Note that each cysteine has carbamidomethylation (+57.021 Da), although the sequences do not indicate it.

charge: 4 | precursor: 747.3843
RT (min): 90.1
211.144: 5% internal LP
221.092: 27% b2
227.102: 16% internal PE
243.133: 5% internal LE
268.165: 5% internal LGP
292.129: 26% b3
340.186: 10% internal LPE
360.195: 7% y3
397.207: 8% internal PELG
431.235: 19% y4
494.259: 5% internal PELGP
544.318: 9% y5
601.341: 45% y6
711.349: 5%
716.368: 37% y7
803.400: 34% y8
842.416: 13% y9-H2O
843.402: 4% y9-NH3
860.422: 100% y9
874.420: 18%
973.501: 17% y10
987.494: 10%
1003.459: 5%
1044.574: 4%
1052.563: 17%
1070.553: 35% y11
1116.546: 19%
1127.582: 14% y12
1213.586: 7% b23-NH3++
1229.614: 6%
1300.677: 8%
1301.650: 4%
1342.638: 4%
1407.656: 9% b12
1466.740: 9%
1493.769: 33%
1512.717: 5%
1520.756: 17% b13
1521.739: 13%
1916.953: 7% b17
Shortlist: {"GYALELYQGHFQLPELGPIGSN[Deamidated]GLANAR": "very strong, 99%"}
Protein's organism: Sordaria macrospora
Neutral mass: 2985.508 Da
Residues whose order the peaks leave open: G1-Y2, L4-Q12, P14-L16, N26-R28

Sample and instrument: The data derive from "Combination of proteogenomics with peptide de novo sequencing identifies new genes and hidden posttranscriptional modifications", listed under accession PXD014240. The sample was obtained from Sordaria macrospora. The sample: strain: R19027 (wild type); genotype: wild type; genome: PRJNA391581; material: mycelium; time: 7 days; medium: BMM liquid medium; method: trypsin digestion, pH 8. Proteolytic enzyme: trypsin.